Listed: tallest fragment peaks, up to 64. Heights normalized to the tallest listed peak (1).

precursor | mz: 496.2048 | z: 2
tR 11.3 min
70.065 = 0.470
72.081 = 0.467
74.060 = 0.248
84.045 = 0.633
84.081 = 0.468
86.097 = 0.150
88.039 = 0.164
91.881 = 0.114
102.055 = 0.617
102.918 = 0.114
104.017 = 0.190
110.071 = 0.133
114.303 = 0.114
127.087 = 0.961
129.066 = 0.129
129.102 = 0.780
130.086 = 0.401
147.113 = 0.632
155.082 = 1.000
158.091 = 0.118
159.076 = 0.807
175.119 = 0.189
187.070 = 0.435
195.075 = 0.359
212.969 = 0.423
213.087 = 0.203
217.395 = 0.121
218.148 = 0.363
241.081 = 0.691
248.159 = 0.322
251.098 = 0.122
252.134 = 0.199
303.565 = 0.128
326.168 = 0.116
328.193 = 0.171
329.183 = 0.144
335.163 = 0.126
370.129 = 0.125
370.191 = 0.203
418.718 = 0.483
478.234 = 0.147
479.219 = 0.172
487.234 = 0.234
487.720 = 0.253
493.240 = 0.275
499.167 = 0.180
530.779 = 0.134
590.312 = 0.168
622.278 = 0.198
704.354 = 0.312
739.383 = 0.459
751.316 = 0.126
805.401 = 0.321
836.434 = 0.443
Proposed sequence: [Gln->pyro-Glu]-QEEEM[Oxidation]QAK (confidence 99%)
Molecular formula: C39H62N10O18S | Monoisotopic mass: 990.3964 Da | Precursor mass error: -1.4 ppm | Share of listed intensity explained: 34% | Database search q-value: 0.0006 | Protein's organism: Bos taurus | Precursor neutral mass: 990.395 Da | Order not shown by the fragments: Q1-E2, M5-Q6
Fragment assignments: {"84.045": "a1", "84.081": "Imm-K-NH3", "102.055": "Imm-E", "129.102": "y1-H2O", "130.086": "y1-NH3", "147.113": "y1", "213.087": "a2", "218.148": "y2", "241.081": "b2", "329.183": "y3-NH3", "370.129": "b3", "493.240": "y4", "499.167": "b4", "622.278": "y5", "751.316": "y6"}

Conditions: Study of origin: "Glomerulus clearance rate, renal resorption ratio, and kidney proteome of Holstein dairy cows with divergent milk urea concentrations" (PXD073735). Sample origin: Bos taurus. The sample: strain: German Holstein; material: kidney cortex and medulla; medium: total mixed ration, 15% crude protein. Protein cleavage by trypsin. Acquired on Q Exactive HF.